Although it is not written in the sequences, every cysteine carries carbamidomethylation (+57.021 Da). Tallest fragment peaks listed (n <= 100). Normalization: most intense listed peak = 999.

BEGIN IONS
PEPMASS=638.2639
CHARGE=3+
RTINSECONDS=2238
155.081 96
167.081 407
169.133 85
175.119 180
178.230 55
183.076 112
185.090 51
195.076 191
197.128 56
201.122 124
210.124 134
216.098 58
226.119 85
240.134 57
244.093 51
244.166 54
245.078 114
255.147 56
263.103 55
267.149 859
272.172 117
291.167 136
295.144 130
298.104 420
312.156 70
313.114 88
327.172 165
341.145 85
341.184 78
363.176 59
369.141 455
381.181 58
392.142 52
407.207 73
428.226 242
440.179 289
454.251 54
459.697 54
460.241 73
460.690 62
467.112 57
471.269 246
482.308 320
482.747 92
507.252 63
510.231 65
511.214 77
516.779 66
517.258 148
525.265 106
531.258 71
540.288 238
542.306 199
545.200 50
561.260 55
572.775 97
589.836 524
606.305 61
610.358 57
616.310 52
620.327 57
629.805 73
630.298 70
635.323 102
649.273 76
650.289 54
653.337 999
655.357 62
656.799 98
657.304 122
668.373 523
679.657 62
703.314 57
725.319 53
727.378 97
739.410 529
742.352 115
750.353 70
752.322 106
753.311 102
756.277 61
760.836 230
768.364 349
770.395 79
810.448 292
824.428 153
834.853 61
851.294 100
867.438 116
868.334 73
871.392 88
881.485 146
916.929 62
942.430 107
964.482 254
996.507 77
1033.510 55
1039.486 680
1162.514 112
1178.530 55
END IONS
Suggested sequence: FFDENES[Phospho]PVDPQHGSK
Conf.: 0.99
Monoisotopic mass: 1911.7676 Da | Mass error: +1.2 ppm | Share of listed intensity explained: 28% | Bonds covered: 7 of 15 | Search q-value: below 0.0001 | Protein: Protein GOLM2 (Golm2, Q6P2L7) | Location: 359-374 | Protein's organism: Mus musculus | Measured neutral mass: 1911.770 Da
Annotation:
m/z 291.167: y3
m/z 428.226: y4
m/z 653.337: y6
m/z 327.172: y6++
m/z 768.364: y7
m/z 867.438: y8
m/z 964.482: y9
m/z 482.747: y9++
m/z 295.144: b2
m/z 635.323: y6-H2O
m/z 750.353: y7-H2O
m/z 1033.510: y10-H3PO4
m/z 517.258: y10-H3PO4++
m/z 760.836: y14-H3PO4++
m/z 834.853: b15-H3PO4++
m/z 267.149: a2
m/z 312.156: PVD internal
m/z 341.145: DPQ internal
m/z 363.176: PQH internal

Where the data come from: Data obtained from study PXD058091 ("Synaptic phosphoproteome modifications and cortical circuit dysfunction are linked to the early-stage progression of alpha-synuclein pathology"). Species: Mus musculus. Digestion was done with trypsin. Instrument = Orbitrap Fusion Lumos; fragmentation = HCD.